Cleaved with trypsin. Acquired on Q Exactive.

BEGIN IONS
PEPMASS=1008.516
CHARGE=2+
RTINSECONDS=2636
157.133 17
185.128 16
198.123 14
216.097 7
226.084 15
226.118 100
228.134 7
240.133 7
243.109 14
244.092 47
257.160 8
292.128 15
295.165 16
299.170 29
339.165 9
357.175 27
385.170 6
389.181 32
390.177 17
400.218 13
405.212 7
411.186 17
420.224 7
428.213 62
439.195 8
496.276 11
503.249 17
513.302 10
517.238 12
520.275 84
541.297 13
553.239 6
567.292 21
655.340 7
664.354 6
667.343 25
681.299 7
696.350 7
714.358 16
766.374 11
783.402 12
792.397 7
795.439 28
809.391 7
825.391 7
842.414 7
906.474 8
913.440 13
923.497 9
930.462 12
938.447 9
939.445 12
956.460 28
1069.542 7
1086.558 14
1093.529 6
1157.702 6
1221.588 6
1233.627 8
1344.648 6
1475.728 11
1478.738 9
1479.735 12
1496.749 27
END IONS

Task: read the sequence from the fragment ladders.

The precursor at m/z 1008.516, charge 2+, has a neutral mass of 2015.017 Da.

y series, read from the C-terminus, beginning at water plus a proton (19.018):
y2 295.165: +276.147 = perhaps L/I + Y (order unknown)
y4 520.275: +225.110 = perhaps P + Q (order unknown)
y5 667.343: +147.068 = F
y6 795.439: +128.096 = K
y7 923.497: +128.058 = Q
y8 1086.558: +163.061 = Y
y9 1233.627: +147.069 = F
y11 1475.728: +242.101 = perhaps N + Q (order unknown)
Subtracting the last y ion from MH+: 540.30 = a gap that this step does not resolve

b ions read from the N-terminal end; the starting point is a proton (1.007):
b2 185.128: +184.121 = perhaps A + L/I (order unknown)
b3 299.170: +114.042 = N
b4 428.213: +129.043 = E
b5 541.297: +113.084 = L/I
b6 655.340: +114.043 = N
b7 783.402: +128.062 = Q
b8 930.462: +147.060 = F
b9 1093.529: +163.067 = Y
b10 1221.588: +128.059 = Q
b12 1496.749: +275.161 = perhaps F + K (order unknown)

These steps get as far as <gap 184.121>NELNQFYQKF<gap 225.110><gap 276.147>, leaving the gaps open. Read L as L or I.

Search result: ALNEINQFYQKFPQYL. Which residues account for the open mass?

AL weighs 184.121, for the gap of 184.121.
PQ weighs 225.111, for the gap of 225.110.
YL weighs 276.147, for the gap of 276.147.
Total: 2015.015 Da calculated, 2015.017 Da from the precursor.

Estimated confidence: high, 99%
Fragment matches:
- y2, 295.17
- y4, 520.28
- y5, 667.34
- y6, 795.44
- y7, 923.50
- y8, 1086.56
- y9, 1233.63
- y11, 1475.73
- b2, 185.13
- b3, 299.17
- b4, 428.21
- b5, 541.30
- b6, 655.34
- b7, 783.40
- b8, 930.46
- b9, 1093.53
- b10, 1221.59
- b12, 1496.75
- y3-H2O, 405.21
- y4-NH3, 503.25
- y7-NH3, 906.47
- y8-NH3, 1069.54
- y10-NH3, 1344.65
- b4-NH3, 411.19
- b7-NH3, 766.37
- b8-NH3, 913.44
- b12-H2O, 1478.74
- b12-NH3, 1479.74
- a2, 157.13
- a4, 400.22
- a5, 513.30
- internal PQ-CO, 198.12
- internal NE-CO, 216.10
- internal PQ, 226.12
- internal LN, 228.13
- internal NQ, 243.11
- internal NE, 244.09
- internal QK, 257.16
- internal YQ, 292.13
- internal LNE-H2O, 339.17
- internal LNE, 357.18
- internal PQY, 389.18
- internal NQF, 390.18
- internal YQK, 420.22
- internal QFY, 439.20
- internal NQFY, 553.24
- internal FYQK, 567.29